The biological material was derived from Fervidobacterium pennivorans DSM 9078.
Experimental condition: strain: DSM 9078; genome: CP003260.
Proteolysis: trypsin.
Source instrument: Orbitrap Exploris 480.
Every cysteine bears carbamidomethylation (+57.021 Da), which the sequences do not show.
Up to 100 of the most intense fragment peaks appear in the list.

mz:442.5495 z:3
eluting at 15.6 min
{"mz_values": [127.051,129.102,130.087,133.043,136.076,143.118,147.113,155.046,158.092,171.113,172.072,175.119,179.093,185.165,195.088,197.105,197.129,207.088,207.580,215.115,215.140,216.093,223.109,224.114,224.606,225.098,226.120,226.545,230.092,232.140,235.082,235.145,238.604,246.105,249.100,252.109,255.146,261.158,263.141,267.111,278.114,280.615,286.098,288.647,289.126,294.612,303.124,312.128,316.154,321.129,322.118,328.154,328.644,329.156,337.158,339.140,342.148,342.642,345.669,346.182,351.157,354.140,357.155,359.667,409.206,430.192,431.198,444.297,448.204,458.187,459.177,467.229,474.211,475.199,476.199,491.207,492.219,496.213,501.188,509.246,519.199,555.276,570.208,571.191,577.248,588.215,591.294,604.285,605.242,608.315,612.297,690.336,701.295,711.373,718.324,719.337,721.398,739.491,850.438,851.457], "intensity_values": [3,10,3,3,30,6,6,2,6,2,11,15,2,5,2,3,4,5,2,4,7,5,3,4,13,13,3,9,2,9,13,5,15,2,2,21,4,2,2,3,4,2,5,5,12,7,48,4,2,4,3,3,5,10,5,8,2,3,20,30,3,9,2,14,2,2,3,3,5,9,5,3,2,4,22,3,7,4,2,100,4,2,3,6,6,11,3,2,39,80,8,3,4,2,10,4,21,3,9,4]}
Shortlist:
1. NHSHEIVYNGR: 0.99
Modified residues: none
Mass error: -0.4 ppm
Matched intensity: 72%
Backbone bonds with an ion: 9 of 10
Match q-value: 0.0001
Protein's organism: Fervidobacterium pennivorans
Measured neutral mass: 1324.627 Da
Ion assignments: {"y1": 175.119, "y2": 232.140, "y3": 346.182, "y4": 509.246, "y5": 608.315, "y6": 721.398, "y7": 850.438, "b2": 252.109, "b3": 339.140, "b4": 476.199, "b4++": 238.604, "b5": 605.242, "b5++": 303.124, "b6": 718.324, "b6++": 359.667, "y1-NH3": 158.092, "y2-NH3": 215.115, "y3-NH3": 329.156, "y4-NH3": 492.219, "b2-NH3": 235.082, "b3-H2O": 321.129, "b3-NH3": 322.118, "b4-H2O": 458.187, "b4-NH3": 459.177, "b4-NH3++": 230.092, "b5-NH3": 588.215, "b5-NH3++": 294.612, "b6-NH3": 701.295, "b6-NH3++": 351.157, "a2": 224.114, "a4": 448.204, "a5": 577.248, "int(NG)": 172.072, "int(HS-CO)": 197.105, "int(HS-H2O)": 207.088, "int(HS)": 225.098, "int(VY-CO)": 235.145, "int(HE-H2O)": 249.100, "int(VY)": 263.141, "int(HE)": 267.111, "int(YN)": 278.114, "int(SHE)": 354.140, "Y immonium": 136.076}